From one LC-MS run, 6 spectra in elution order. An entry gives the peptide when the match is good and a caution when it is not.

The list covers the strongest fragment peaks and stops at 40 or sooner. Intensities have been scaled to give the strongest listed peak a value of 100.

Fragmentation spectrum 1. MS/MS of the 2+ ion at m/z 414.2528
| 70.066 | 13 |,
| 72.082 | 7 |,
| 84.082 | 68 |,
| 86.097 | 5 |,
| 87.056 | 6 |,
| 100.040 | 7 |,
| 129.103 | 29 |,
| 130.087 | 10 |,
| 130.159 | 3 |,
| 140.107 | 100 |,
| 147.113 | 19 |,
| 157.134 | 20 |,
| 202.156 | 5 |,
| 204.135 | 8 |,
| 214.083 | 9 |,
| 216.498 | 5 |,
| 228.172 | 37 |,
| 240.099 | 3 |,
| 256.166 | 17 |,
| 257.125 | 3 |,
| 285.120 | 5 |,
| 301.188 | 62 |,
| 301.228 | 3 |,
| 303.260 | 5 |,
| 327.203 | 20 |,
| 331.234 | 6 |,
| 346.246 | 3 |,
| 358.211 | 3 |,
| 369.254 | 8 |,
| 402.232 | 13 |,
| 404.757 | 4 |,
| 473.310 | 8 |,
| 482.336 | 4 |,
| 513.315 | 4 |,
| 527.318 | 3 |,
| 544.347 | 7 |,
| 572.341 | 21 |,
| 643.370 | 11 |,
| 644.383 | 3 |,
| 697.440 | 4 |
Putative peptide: K(prop)AAVTPGK
Est. probability: 0.90
Alternative assignments: -
Marked peaks:
| 70.066 | 13 | immonium P,
| 72.082 | 7 | immonium V,
| 84.082 | 68 | immonium K-NH3,
| 86.097 | 5 | unknown,
| 87.056 | 6 | unknown,
| 100.040 | 7 | unknown,
| 129.103 | 29 | y1-H2O,
| 130.087 | 10 | y1-NH3,
| 130.159 | 3 | unknown,
| 140.107 | 100 | unknown,
| 147.113 | 19 | y1,
| 157.134 | 20 | a1,
| 202.156 | 5 | unknown,
| 204.135 | 8 | y2,
| 214.083 | 9 | unknown,
| 216.498 | 5 | unknown,
| 228.172 | 37 | a2,
| 240.099 | 3 | unknown,
| 256.166 | 17 | b2,
| 257.125 | 3 | unknown,
| 285.120 | 5 | unknown,
| 301.188 | 62 | y3,
| 301.228 | 3 | unknown,
| 303.260 | 5 | unknown,
| 327.203 | 20 | b3,
| 331.234 | 6 | unknown,
| 346.246 | 3 | unknown,
| 358.211 | 3 | unknown,
| 369.254 | 8 | unknown,
| 402.232 | 13 | y4,
| 404.757 | 4 | unknown,
| 473.310 | 8 | unknown,
| 482.336 | 4 | unknown,
| 513.315 | 4 | unknown,
| 527.318 | 3 | b5,
| 544.347 | 7 | unknown,
| 572.341 | 21 | y6,
| 643.370 | 11 | y7,
| 644.383 | 3 | unknown,
| 697.440 | 4 | unknown

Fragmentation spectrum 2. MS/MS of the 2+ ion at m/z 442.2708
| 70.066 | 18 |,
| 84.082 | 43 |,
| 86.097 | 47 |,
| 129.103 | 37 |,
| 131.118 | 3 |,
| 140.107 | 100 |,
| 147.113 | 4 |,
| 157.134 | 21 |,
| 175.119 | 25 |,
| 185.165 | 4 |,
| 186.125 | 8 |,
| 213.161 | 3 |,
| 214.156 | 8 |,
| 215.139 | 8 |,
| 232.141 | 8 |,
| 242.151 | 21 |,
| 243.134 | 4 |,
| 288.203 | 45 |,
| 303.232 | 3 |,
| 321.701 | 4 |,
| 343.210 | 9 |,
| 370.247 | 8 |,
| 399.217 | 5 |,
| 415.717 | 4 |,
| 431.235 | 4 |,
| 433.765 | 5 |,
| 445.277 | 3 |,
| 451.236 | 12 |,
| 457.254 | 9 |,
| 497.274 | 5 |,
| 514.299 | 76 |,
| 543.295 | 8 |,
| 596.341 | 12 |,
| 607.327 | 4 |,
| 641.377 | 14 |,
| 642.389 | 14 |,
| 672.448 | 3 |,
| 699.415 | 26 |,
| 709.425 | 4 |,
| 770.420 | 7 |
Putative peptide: K(prop)GKPELR
Est. probability: 0.85
Alternative assignments: -
Marked peaks:
| 70.066 | 18 | immonium P,
| 84.082 | 43 | immonium K-NH3,
| 86.097 | 47 | immonium L/I,
| 129.103 | 37 | unknown,
| 131.118 | 3 | unknown,
| 140.107 | 100 | unknown,
| 147.113 | 4 | unknown,
| 157.134 | 21 | a1,
| 175.119 | 25 | y1,
| 185.165 | 4 | unknown,
| 186.125 | 8 | int. GK,
| 213.161 | 3 | unknown,
| 214.156 | 8 | a2,
| 215.139 | 8 | int. EL-CO,
| 232.141 | 8 | unknown,
| 242.151 | 21 | b2,
| 243.134 | 4 | int. EL,
| 288.203 | 45 | y2,
| 303.232 | 3 | unknown,
| 321.701 | 4 | y5++,
| 343.210 | 9 | unknown,
| 370.247 | 8 | b3,
| 399.217 | 5 | unknown,
| 415.717 | 4 | unknown,
| 431.235 | 4 | unknown,
| 433.765 | 5 | unknown,
| 445.277 | 3 | unknown,
| 451.236 | 12 | unknown,
| 457.254 | 9 | unknown,
| 497.274 | 5 | y4-NH3,
| 514.299 | 76 | y4,
| 543.295 | 8 | unknown,
| 596.341 | 12 | b5,
| 607.327 | 4 | unknown,
| 641.377 | 14 | unknown,
| 642.389 | 14 | y5,
| 672.448 | 3 | unknown,
| 699.415 | 26 | y6,
| 709.425 | 4 | b6,
| 770.420 | 7 | unknown

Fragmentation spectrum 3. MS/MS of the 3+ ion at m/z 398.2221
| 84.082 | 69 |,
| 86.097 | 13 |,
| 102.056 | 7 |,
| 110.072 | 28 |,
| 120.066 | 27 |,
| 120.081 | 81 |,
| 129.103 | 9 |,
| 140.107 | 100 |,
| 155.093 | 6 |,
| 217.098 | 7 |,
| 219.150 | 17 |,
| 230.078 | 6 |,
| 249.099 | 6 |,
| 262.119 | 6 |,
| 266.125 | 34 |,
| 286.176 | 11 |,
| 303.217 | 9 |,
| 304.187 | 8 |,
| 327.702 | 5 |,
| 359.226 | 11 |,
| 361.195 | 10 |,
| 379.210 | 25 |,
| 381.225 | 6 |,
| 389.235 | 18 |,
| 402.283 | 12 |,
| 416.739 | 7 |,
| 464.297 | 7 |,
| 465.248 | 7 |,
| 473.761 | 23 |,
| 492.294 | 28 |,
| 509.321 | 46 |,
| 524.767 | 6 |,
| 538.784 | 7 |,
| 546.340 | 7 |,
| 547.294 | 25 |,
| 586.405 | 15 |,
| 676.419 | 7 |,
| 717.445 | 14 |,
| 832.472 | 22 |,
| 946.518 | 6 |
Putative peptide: VFNDMK(prop)VRK
Est. probability: 0.90
Alternative assignments: -
Marked peaks:
| 84.082 | 69 | immonium K-NH3,
| 86.097 | 13 | unknown,
| 102.056 | 7 | unknown,
| 110.072 | 28 | unknown,
| 120.066 | 27 | unknown,
| 120.081 | 81 | immonium F,
| 129.103 | 9 | y1-H2O,
| 140.107 | 100 | unknown,
| 155.093 | 6 | unknown,
| 217.098 | 7 | unknown,
| 219.150 | 17 | a2,
| 230.078 | 6 | unknown,
| 249.099 | 6 | unknown,
| 262.119 | 6 | unknown,
| 266.125 | 34 | unknown,
| 286.176 | 11 | unknown,
| 303.217 | 9 | y2,
| 304.187 | 8 | unknown,
| 327.702 | 5 | unknown,
| 359.226 | 11 | y5++,
| 361.195 | 10 | unknown,
| 379.210 | 25 | unknown,
| 381.225 | 6 | unknown,
| 389.235 | 18 | unknown,
| 402.283 | 12 | y3,
| 416.739 | 7 | y6++,
| 464.297 | 7 | unknown,
| 465.248 | 7 | y7-NH3++,
| 473.761 | 23 | y7++,
| 492.294 | 28 | unknown,
| 509.321 | 46 | unknown,
| 524.767 | 6 | unknown,
| 538.784 | 7 | y8-NH3++,
| 546.340 | 7 | unknown,
| 547.294 | 25 | y8++,
| 586.405 | 15 | y4,
| 676.419 | 7 | unknown,
| 717.445 | 14 | y5,
| 832.472 | 22 | y6,
| 946.518 | 6 | y7

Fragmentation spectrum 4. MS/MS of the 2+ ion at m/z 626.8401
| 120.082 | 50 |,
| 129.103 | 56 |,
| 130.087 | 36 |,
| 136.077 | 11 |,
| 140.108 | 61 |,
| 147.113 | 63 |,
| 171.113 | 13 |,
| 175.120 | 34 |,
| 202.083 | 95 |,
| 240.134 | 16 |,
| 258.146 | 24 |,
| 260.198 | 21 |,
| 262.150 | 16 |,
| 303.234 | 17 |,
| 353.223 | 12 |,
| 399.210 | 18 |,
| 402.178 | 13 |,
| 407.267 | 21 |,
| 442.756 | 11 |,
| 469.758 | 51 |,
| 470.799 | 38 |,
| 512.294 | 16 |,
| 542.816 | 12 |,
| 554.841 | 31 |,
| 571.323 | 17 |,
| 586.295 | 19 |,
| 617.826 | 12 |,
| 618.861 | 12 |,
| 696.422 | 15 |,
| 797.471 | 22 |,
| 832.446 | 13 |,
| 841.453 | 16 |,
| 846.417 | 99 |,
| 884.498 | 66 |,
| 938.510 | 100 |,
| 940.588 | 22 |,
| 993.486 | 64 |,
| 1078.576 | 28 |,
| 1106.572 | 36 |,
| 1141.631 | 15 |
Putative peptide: MRAK(prop)TSDFLK
Est. probability: 0.40
Alternative assignments: -
Marked peaks:
| 120.082 | 50 | immonium F,
| 129.103 | 56 | y1-H2O,
| 130.087 | 36 | y1-NH3,
| 136.077 | 11 | unknown,
| 140.108 | 61 | unknown,
| 147.113 | 63 | y1,
| 171.113 | 13 | unknown,
| 175.120 | 34 | unknown,
| 202.083 | 95 | unknown,
| 240.134 | 16 | unknown,
| 258.146 | 24 | unknown,
| 260.198 | 21 | y2,
| 262.150 | 16 | unknown,
| 303.234 | 17 | unknown,
| 353.223 | 12 | unknown,
| 399.210 | 18 | unknown,
| 402.178 | 13 | unknown,
| 407.267 | 21 | y3,
| 442.756 | 11 | unknown,
| 469.758 | 51 | unknown,
| 470.799 | 38 | unknown,
| 512.294 | 16 | unknown,
| 542.816 | 12 | unknown,
| 554.841 | 31 | unknown,
| 571.323 | 17 | unknown,
| 586.295 | 19 | unknown,
| 617.826 | 12 | unknown,
| 618.861 | 12 | unknown,
| 696.422 | 15 | unknown,
| 797.471 | 22 | unknown,
| 832.446 | 13 | unknown,
| 841.453 | 16 | unknown,
| 846.417 | 99 | b7,
| 884.498 | 66 | unknown,
| 938.510 | 100 | unknown,
| 940.588 | 22 | unknown,
| 993.486 | 64 | b8,
| 1078.576 | 28 | a9,
| 1106.572 | 36 | b9,
| 1141.631 | 15 | unknown

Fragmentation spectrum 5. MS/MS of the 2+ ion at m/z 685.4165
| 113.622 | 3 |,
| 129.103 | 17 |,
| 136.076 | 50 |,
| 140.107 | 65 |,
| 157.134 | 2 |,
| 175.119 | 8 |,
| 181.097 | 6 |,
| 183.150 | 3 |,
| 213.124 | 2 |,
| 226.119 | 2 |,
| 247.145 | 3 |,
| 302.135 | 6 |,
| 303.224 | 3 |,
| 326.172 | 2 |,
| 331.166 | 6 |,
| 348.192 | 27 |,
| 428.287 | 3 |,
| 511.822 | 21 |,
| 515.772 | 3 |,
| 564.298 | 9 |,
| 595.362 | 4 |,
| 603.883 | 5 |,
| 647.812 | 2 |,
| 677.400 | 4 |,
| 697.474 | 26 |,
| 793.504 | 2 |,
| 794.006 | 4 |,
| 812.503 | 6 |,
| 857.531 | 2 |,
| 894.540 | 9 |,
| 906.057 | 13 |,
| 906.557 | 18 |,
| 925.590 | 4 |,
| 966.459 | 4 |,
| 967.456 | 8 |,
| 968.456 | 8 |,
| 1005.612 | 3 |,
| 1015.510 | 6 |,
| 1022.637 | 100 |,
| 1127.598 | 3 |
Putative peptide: YK(prop)PLDLRPK(prop)K
Est. probability: 0.85
Alternative assignments: -
Marked peaks:
| 113.622 | 3 | unknown,
| 129.103 | 17 | y1-H2O,
| 136.076 | 50 | immonium Y,
| 140.107 | 65 | unknown,
| 157.134 | 2 | unknown,
| 175.119 | 8 | unknown,
| 181.097 | 6 | unknown,
| 183.150 | 3 | unknown,
| 213.124 | 2 | unknown,
| 226.119 | 2 | unknown,
| 247.145 | 3 | unknown,
| 302.135 | 6 | unknown,
| 303.224 | 3 | unknown,
| 326.172 | 2 | int. PLD,
| 331.166 | 6 | b2-NH3,
| 348.192 | 27 | b2,
| 428.287 | 3 | y3,
| 511.822 | 21 | y8++,
| 515.772 | 3 | unknown,
| 564.298 | 9 | unknown,
| 595.362 | 4 | int. PLDLR,
| 603.883 | 5 | y9++,
| 647.812 | 2 | unknown,
| 677.400 | 4 | unknown,
| 697.474 | 26 | y5,
| 793.504 | 2 | unknown,
| 794.006 | 4 | unknown,
| 812.503 | 6 | y6,
| 857.531 | 2 | unknown,
| 894.540 | 9 | unknown,
| 906.057 | 13 | unknown,
| 906.557 | 18 | unknown,
| 925.590 | 4 | y7,
| 966.459 | 4 | unknown,
| 967.456 | 8 | unknown,
| 968.456 | 8 | unknown,
| 1005.612 | 3 | y8-NH3,
| 1015.510 | 6 | unknown,
| 1022.637 | 100 | y8,
| 1127.598 | 3 | unknown

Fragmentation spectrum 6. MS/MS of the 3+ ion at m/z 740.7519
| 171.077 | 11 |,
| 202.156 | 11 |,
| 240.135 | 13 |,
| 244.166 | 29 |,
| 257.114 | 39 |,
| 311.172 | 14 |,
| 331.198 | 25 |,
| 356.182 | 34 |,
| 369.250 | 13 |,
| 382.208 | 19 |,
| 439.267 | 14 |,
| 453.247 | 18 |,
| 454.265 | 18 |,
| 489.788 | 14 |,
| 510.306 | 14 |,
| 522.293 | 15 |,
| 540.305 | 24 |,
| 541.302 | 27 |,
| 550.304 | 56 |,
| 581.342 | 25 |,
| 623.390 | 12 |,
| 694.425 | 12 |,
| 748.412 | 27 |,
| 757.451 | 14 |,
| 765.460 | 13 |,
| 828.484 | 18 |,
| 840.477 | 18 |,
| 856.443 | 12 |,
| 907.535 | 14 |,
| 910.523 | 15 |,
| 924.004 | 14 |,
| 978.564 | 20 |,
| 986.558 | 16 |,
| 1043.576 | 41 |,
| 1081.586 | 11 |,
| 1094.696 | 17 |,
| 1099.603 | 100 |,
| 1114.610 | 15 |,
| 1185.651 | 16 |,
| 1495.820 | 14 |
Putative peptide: TAVTSLLSPTPATALAVRYASK with an M+2 precursor
Est. probability: 0.30
Alternative assignments: RSQRMVITAPPVTNQPVTPK (0.10)
Marked peaks (top candidate):
| 171.077 | 11 | unknown,
| 202.156 | 11 | unknown,
| 240.135 | 13 | unknown,
| 244.166 | 29 | a3,
| 257.114 | 39 | unknown,
| 311.172 | 14 | unknown,
| 331.198 | 25 | unknown,
| 356.182 | 34 | unknown,
| 369.250 | 13 | unknown,
| 382.208 | 19 | unknown,
| 439.267 | 14 | unknown,
| 453.247 | 18 | unknown,
| 454.265 | 18 | y8++,
| 489.788 | 14 | y9++,
| 510.306 | 14 | unknown,
| 522.293 | 15 | unknown,
| 540.305 | 24 | y10++,
| 541.302 | 27 | unknown,
| 550.304 | 56 | unknown,
| 581.342 | 25 | unknown,
| 623.390 | 12 | unknown,
| 694.425 | 12 | unknown,
| 748.412 | 27 | unknown,
| 757.451 | 14 | unknown,
| 765.460 | 13 | unknown,
| 828.484 | 18 | unknown,
| 840.477 | 18 | unknown,
| 856.443 | 12 | unknown,
| 907.535 | 14 | y8,
| 910.523 | 15 | unknown,
| 924.004 | 14 | unknown,
| 978.564 | 20 | y9,
| 986.558 | 16 | unknown,
| 1043.576 | 41 | unknown,
| 1081.586 | 11 | unknown,
| 1094.696 | 17 | unknown,
| 1099.603 | 100 | unknown,
| 1114.610 | 15 | unknown,
| 1185.651 | 16 | unknown,
| 1495.820 | 14 | b16

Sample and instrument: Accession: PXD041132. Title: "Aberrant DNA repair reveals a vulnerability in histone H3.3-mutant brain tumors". In terms of species, the sample is from Homo sapiens. Sample details: strain: U2OS; material: cells (histone gel bands from total extract). Proteins were proteolysed with trypsin. The spectra come from Q Exactive HF, and fragmentation was by HCD.